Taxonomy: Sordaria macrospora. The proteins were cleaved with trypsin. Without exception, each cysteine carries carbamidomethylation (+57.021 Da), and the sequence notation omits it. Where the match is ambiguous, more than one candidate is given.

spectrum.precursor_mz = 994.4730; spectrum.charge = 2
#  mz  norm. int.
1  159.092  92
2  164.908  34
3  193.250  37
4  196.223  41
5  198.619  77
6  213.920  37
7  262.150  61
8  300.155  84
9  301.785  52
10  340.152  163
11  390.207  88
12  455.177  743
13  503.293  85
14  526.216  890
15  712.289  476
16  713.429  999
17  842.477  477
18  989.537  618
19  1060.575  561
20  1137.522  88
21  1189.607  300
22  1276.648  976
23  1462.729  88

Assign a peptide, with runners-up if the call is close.
#1 (pyro)-QDLDAWSEAFEPILQSR - firm

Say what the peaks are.
y2 262.150; y3 390.207; y4 503.293; y6 713.429; y7 842.477; y8 989.537; y9 1060.575; y10 1189.607; y11 1276.648; y12 1462.729; b3 340.152; b4 455.177; b5 526.216; b6 712.289; internal LDA 300.155; Imm-W 159.092

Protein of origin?
Zn(2)-C6 fungal-type domain-containing protein (SMACR_02586, A0A8S8ZVP9), residues 424 to 440.

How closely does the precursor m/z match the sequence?
Theory gives m/z 994.4734; the error is then -0.4 ppm.

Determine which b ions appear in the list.
b3, b4, b5 and b6.

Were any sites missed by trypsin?
No.